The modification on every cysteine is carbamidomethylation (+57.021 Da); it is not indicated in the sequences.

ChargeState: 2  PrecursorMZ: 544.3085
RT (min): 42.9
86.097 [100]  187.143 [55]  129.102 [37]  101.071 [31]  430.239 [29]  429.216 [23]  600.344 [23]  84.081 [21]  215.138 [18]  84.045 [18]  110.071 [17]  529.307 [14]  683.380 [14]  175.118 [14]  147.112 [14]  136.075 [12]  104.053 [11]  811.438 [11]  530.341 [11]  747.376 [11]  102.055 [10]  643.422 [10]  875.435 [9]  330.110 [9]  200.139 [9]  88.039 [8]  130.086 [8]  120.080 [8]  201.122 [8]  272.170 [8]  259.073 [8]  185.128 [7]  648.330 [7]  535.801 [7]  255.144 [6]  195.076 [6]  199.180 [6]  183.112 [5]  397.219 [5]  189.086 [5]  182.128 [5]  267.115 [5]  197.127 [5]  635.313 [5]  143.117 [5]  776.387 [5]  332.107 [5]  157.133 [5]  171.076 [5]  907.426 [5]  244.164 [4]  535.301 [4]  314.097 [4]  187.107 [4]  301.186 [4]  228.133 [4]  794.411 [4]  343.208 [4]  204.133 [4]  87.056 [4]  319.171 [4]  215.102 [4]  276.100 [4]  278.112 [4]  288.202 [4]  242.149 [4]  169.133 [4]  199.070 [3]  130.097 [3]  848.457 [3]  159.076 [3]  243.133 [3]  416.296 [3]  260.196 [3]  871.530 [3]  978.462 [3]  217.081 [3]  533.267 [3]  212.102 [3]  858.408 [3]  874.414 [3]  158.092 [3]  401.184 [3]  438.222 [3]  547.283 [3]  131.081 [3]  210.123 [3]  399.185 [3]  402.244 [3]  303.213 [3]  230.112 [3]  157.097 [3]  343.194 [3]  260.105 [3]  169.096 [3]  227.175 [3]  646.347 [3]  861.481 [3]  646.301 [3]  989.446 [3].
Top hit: ESDLLNLRK
Est. probability: 99%
PTMs: none
Formula: C46H82N14O16
Monoisotopic mass: 1086.6033 Da
Precursor mass error: -0.8 ppm
Explained intensity: 33%
Bond coverage: 7 of 8
Protein match: Transketolase (TKTL2, A0A671USA3)
Residues: 99-107
Organism: Sparus aurata
Fragment annotation:
* 84.045 = E-H2O immonium
* 84.081 = K-NH3 immonium
* 86.097 = L/I immonium
* 87.056 = N immonium
* 88.039 = D immonium
* 102.055 = a(1)
* 129.102 = y(1)-H2O
* 130.086 = y(1)-NH3
* 147.112 = y(1)
* 189.086 = a(2)
* 199.070 = b(2)-H2O
* 217.081 = b(2)
* 303.213 = y(2)
* 314.097 = b(3)-H2O
* 332.107 = b(3)
* 416.296 = y(3)
* 530.341 = y(4)
* 535.301 = parent-H2O++
* 643.422 = y(5)
* 871.530 = y(7)

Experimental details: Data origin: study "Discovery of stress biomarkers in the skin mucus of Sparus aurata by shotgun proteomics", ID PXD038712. organism=Sparus aurata. The peptides result from digestion with trypsin. Spectra were acquired on Q Exactive.